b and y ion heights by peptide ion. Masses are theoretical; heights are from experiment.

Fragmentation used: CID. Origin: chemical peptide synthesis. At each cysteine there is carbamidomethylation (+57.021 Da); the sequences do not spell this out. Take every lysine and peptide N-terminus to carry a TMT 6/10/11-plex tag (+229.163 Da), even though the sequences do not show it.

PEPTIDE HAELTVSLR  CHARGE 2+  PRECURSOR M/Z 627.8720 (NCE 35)
288.203, int 3 = y2+
340.700, int 11 = b4++
367.229, int 39 = b1+
375.235, int 7 = y3+
391.224, int 6 = b5++
438.266, int 19 = b2+
474.303, int 9 = y4+
484.274, int 8 = b7++
540.816, int 4 = b8++
567.309, int 50 = b3+
575.351, int 15 = y5+
680.393, int 21 = b4+
688.435, int 52 = y6+
781.441, int 18 = b5+
817.478, int 41 = y7+
880.509, int 20 = b6+
888.515, int 100 = y8+
967.541, int 15 = b7+
1080.625, int 10 = b8+

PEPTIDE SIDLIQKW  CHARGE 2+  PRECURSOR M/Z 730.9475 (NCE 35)
317.202, int 9 = b1+
402.252, int 6 = y4++
430.286, int 12 = b2+
458.795, int 8 = y5++
516.308, int 14 = y6++
545.313, int 75 = b3+
562.355, int 21 = y2+
572.850, int 28 = y7++
628.903, int 100 = b7++
658.397, int 34 = b4+
690.414, int 23 = y3+
771.481, int 20 = b5+
803.498, int 15 = y4+
899.540, int 16 = b6+
916.582, int 66 = y5+
1031.609, int 15 = y6+
1144.693, int 9 = y7+

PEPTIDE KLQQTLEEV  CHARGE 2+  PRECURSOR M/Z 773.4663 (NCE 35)
478.818, int 9 = b4++
529.342, int 23 = b5++
585.884, int 20 = b6++
587.428, int 5 = b1+
650.405, int 54 = b7++
700.512, int 10 = b2+
714.927, int 100 = b8++
718.362, int 1 = y6+
828.571, int 5 = b3+
956.629, int 5 = b4+
1057.677, int 3 = b5+
1170.761, int 3 = b6+
1299.804, int 2 = b7+